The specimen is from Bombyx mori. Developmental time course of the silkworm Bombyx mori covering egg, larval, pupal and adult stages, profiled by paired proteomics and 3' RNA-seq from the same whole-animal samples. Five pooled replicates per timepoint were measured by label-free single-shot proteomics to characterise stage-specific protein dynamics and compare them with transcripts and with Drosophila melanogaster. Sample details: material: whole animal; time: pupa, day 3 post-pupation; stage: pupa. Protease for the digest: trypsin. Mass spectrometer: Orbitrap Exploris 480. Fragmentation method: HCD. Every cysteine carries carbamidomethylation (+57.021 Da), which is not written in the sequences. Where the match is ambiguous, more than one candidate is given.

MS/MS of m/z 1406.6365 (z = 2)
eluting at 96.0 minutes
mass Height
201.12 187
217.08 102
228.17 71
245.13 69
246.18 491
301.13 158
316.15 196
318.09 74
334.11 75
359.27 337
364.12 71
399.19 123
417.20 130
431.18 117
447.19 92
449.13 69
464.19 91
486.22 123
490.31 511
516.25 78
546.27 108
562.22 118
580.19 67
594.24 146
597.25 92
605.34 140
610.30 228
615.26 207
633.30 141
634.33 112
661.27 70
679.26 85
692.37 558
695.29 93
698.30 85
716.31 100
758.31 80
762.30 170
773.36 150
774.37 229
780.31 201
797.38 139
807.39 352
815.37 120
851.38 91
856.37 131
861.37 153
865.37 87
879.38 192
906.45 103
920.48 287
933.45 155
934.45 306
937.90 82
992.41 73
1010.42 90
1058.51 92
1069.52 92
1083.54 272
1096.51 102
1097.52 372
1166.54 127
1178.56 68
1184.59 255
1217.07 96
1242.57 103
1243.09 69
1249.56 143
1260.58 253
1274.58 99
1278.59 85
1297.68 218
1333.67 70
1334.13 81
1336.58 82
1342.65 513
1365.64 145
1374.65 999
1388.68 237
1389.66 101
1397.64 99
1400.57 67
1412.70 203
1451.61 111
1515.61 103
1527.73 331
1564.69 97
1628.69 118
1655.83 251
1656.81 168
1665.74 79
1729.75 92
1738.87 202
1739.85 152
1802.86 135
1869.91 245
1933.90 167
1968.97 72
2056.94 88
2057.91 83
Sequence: TVDTSEM[Oxidation]VMM[Oxidation]KDDLTYLDSDMLVK
Est. probability: 0.99
PTMs: oxidation on M7 and oxidation on M10 | Error: +0.4 ppm | Matched intensity: 61% | Backbone bonds with an ion: 19 of 23 | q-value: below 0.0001 | Neutral mass: 2811.258 Da | Order not shown by the fragments: T1-V2, S5-M7, V23-K24
Marked peaks: 1374.65 -> parent-CH4SO 2+; 692.37 -> y6; 490.31 -> y4; 246.18 -> y2; 807.39 -> y7; 359.27 -> y3; 1527.73 -> y13; 920.48 -> y8; 1083.54 -> y9; 1184.59 -> y10; 1655.83 -> y14; 1869.91 -> y16-CH4SO; 1297.68 -> y11; 615.26 -> b6-H2O; 1412.70 -> y12; 1738.87 -> y15-CH4SO; 780.31 -> b7; 316.15 -> b3; 879.38 -> b8; 201.12 -> b2; 762.30 -> b7-H2O; 1933.90 -> y16; 861.37 -> b8-H2O; 605.34 -> y5; 1802.86 -> y15; 856.37 -> b15-H2O 2+; 417.20 -> b4; 486.22 -> b5-H2O; 399.19 -> b4-H2O; 1628.69 -> b14; 431.18 -> internal-LDSD; 1451.61 -> b13-CH4SO; 1515.61 -> b13; 217.08 -> internal-DT; 716.31 -> b7-CH4SO; 1397.64 -> parent-H2O 2+; 1564.69 -> b14-CH4SO; 447.19 -> internal-SDML; 1729.75 -> b15; 1010.42 -> b9; 865.37 -> b15 2+; 1336.58 -> b12-CH4SO; 937.90 -> b16-H2O 2+; 758.31 -> b13 2+; 1665.74 -> b15-CH4SO; 334.11 -> internal-SDM; 318.09 -> internal-DSD; 992.41 -> b9-H2O; 1968.97 -> y17-CH4SO; 364.12 -> internal-SEM[Oxidation]; 228.17 -> y2-H2O; 245.13 -> internal-ML; 449.13 -> internal-DSDM; 1400.57 -> b12